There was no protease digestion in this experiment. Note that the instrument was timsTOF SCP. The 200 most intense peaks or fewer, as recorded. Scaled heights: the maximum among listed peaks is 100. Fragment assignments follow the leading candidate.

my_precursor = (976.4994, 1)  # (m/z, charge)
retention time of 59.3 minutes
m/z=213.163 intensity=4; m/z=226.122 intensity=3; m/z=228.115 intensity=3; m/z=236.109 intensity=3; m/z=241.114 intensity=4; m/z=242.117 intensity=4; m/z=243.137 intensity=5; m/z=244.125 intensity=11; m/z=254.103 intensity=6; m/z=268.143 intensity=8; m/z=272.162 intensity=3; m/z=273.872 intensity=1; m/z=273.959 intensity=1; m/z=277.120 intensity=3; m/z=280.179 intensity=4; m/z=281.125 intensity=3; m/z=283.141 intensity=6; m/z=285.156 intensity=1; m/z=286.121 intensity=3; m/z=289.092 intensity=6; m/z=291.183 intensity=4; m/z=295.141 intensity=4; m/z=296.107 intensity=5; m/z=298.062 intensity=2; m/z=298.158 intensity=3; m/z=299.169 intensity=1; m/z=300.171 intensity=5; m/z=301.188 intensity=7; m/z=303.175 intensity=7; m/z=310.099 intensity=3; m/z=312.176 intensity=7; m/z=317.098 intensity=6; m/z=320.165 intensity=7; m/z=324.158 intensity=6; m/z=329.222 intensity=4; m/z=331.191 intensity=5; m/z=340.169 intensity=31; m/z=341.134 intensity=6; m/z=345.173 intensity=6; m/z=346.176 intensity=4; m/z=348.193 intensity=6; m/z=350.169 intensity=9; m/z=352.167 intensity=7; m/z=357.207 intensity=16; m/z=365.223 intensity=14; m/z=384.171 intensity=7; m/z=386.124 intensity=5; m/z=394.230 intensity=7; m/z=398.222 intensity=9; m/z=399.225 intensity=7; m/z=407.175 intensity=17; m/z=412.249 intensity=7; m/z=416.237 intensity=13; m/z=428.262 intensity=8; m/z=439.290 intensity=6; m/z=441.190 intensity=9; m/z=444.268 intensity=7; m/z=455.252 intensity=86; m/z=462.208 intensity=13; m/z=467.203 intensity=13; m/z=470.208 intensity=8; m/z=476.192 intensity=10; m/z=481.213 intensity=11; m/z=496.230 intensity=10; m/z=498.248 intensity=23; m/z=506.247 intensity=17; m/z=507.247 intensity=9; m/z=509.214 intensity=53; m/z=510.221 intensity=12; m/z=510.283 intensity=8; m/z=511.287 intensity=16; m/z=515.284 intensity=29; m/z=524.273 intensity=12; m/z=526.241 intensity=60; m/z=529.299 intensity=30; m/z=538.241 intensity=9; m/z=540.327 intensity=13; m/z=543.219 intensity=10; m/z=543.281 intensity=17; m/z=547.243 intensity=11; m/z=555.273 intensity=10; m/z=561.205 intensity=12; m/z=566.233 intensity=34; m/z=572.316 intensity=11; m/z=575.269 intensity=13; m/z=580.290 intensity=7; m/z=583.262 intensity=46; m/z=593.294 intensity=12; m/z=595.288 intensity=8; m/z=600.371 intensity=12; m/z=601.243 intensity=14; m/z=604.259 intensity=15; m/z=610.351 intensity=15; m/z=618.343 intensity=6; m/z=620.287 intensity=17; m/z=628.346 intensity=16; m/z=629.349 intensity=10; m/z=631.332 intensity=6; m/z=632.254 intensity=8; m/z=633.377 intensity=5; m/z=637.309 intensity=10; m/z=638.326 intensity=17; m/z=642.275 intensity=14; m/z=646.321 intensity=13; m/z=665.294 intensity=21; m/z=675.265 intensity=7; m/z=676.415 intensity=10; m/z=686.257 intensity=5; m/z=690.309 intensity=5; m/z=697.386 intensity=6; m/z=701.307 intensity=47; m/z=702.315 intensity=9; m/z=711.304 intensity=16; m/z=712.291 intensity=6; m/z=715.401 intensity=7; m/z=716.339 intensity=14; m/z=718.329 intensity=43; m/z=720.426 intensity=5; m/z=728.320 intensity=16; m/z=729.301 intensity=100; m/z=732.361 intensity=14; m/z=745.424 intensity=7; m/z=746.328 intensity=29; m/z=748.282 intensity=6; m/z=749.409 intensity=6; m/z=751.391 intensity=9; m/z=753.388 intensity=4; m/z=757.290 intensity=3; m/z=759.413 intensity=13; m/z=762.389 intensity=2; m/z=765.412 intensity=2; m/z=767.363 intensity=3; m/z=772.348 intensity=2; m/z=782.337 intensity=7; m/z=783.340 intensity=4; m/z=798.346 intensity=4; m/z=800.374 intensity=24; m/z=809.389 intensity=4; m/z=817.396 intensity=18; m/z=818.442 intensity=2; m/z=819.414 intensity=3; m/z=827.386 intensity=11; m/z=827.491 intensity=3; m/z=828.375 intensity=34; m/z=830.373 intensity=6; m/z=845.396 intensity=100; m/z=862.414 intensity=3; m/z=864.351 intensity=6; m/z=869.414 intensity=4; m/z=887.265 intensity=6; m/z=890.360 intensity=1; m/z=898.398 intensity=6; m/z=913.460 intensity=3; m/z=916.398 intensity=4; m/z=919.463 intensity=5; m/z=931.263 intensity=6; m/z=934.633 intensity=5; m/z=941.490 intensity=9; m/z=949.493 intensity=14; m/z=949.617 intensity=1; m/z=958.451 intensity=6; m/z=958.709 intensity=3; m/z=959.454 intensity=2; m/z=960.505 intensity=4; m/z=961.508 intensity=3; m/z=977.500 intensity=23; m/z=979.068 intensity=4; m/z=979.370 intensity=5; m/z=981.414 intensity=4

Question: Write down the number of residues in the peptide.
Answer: 9 amino acid residues.

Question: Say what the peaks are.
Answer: 394.230 = y3; 751.391 = y6; 919.463 = y8; 226.122 = b3; 340.169 = b4; 526.241 = b5; 583.262 = b6; 746.328 = b7; 845.396 = b8; 213.163 = y2-H2O; 509.214 = b5-NH3; 566.233 = b6-NH3; 728.320 = b7-H2O; 729.301 = b7-NH3; 827.386 = b8-H2O; 828.375 = b8-NH3; 498.248 = a5; 555.273 = a6; 718.329 = a7; 817.396 = a8; 958.451 = parent-H2O; 283.141 = internal PAN; 320.165 = internal GYV; 407.175 = internal WGY; 506.247 = internal WGYV; 507.247 = internal WGYV isotope; 510.221 = b5-NH3 isotope; 959.454 = parent-H2O isotope

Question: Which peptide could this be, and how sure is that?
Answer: GPANWGYVL, probability 0.99

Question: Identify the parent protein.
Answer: ER degradation-enhancing alpha-mannosidase-like protein 1 (EDEM1, Q92611), residues 96 to 104.

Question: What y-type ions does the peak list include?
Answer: y3, y6 and y8.

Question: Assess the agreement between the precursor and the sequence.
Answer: We calculate m/z 976.4887, so the error is +11.0 ppm.